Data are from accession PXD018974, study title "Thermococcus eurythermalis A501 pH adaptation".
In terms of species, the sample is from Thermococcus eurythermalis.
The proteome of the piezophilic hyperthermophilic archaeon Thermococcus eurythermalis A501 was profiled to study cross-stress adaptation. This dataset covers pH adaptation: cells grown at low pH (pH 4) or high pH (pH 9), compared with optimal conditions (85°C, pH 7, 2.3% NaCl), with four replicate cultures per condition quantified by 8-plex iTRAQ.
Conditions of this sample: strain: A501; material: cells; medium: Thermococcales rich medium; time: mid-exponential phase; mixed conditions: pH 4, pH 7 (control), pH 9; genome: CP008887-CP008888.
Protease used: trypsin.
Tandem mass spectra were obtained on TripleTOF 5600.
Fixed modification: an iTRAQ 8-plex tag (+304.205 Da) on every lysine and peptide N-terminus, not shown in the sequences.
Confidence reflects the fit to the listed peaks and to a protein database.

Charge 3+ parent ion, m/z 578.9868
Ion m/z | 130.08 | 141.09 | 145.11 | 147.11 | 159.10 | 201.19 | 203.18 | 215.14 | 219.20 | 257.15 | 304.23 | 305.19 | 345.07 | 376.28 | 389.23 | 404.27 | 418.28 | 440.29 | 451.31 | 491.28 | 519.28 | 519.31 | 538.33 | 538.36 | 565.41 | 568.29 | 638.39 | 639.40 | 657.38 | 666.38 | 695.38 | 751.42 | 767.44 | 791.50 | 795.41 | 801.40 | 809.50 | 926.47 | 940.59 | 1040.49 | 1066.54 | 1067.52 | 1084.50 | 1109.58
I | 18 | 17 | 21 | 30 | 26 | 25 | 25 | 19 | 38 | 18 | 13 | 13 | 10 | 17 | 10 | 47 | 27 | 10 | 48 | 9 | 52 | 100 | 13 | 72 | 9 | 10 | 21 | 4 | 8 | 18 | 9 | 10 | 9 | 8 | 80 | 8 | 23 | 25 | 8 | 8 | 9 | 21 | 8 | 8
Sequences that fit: {"VDFEMGTLSK": "very high, 99%"}
Calculated mass: 1733.9483 Da; Backbone bonds with an ion: 8 of 9; Source protein: 2-amino-3-ketobutyrate CoA ligase (TEU_01095, A0A097QRF7); Location: 232-241; Organism: Thermococcus eurythermalis; Order not shown by the fragments: G6-T7
What each peak is:
519.31  b2
795.41  b4
538.36  y2
451.31  y1
404.27  b1
926.47  b5
809.50  y5
638.39  a3
215.14  int. TL
666.38  b3
376.28  a1
1066.54  b7-H2O
791.50  y5-H2O
1084.50  b7